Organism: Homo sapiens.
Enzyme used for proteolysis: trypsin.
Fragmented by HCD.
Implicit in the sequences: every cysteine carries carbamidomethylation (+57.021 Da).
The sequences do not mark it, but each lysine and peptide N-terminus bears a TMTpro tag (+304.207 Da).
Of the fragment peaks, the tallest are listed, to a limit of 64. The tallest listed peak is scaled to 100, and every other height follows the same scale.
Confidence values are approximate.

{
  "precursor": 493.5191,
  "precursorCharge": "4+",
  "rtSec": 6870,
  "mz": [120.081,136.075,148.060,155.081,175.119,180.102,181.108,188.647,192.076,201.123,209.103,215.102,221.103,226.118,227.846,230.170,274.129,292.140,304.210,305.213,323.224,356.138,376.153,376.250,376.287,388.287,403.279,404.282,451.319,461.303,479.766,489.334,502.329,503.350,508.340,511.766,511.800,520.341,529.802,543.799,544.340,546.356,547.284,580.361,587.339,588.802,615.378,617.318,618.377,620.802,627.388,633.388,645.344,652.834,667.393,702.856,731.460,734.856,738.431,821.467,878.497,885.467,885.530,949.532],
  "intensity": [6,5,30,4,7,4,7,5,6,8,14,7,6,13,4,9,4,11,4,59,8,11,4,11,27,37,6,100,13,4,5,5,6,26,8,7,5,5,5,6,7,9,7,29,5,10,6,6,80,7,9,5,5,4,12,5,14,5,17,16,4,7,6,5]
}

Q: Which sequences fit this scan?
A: {"VVDLM[Oxidation]AHM[Oxidation]ASKE": "99%"}

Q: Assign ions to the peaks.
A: 404.282 -> b1, 618.377 -> b3, 305.213 -> intact tag, 148.060 -> y1, 580.361 -> y2, 376.287 -> a1, 503.350 -> b2, 738.431 -> y4, 821.467 -> y5-CH4SO, 209.103 -> int(AH), 731.460 -> b4, 667.393 -> y3, 356.138 -> int(M[Oxidation]AH), 588.802 -> y8-CH4SO²⁺, 620.802 -> y8²⁺, 181.108 -> int(AH-CO), 885.467 -> y5, 547.284 -> y7²⁺, 511.766 -> y6²⁺, 215.102 -> int(VD), 885.530 -> b6-CH4SO, 543.799 -> b7²⁺, 502.329 -> int(SK-H2O), 617.318 -> b8²⁺, 520.341 -> int(SK), 479.766 -> y6-CH4SO²⁺, 702.856 -> y10-CH4SO²⁺, 949.532 -> b6, 734.856 -> y10²⁺, 652.834 -> b9²⁺, 376.153 -> int(DLM[Oxidation]), 878.497 -> b5

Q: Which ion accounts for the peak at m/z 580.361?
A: You are looking at y2 at m/z 580.361, which corresponds to the last 2 residues (KE), charge 1+.